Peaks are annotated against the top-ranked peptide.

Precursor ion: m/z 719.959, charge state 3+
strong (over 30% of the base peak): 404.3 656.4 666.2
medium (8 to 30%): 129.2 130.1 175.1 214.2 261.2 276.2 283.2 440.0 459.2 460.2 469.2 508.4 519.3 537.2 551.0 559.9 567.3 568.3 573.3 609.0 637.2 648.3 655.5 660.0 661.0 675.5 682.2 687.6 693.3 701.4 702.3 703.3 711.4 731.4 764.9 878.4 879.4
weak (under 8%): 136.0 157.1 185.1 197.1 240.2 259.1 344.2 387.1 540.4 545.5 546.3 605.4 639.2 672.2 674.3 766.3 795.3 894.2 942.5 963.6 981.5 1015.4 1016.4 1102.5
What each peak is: 129.2 -> a1 | 157.1 -> y1-H2O | 175.1 -> y1 | 197.1 -> b2-NH3 | 214.2 -> b2 | 283.2 -> b3-H3PO4 | 404.3 -> y4 | 469.2 -> b5-H3PO4 | 519.3 -> y5 | 559.9 -> b11-H3PO4 2+ | 567.3 -> b5 | 609.0 -> b11 2+ | 637.2 -> b7-H3PO4 | 648.3 -> y6 | 682.2 -> b12 2+ | 687.6 -> precursor-H3PO4 3+ | 766.3 -> b8-H3PO4 | 795.3 -> y7 | 942.5 -> y8 | 981.5 -> b10-H3PO4
Rank 1: RGS(+79.97)GEPAEQSHFM(+15.99)EDGTAR [0.80] or RGSGEPAEQS(+79.97)HFM(+15.99)EDGTAR [0.15]
Protein match: Caskin-1 (Caskin1, Q6P9K8)
Protein positions: 1081-1099
Measured neutral mass: 2156.855 Da

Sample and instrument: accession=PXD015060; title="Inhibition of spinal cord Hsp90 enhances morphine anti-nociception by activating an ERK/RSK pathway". Species: Mus musculus. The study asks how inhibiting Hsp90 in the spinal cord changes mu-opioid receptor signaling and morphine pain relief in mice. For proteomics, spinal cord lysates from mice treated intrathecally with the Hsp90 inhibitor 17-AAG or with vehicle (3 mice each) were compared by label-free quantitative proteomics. The sample: material: spinal cord lysate; extract: SDS-PAGE gel slice, in-gel trypsin digest. What were the spectra measured on? Orbitrap Fusion Lumos. Fragment masses are of low resolution, good to about 0.5 m/z.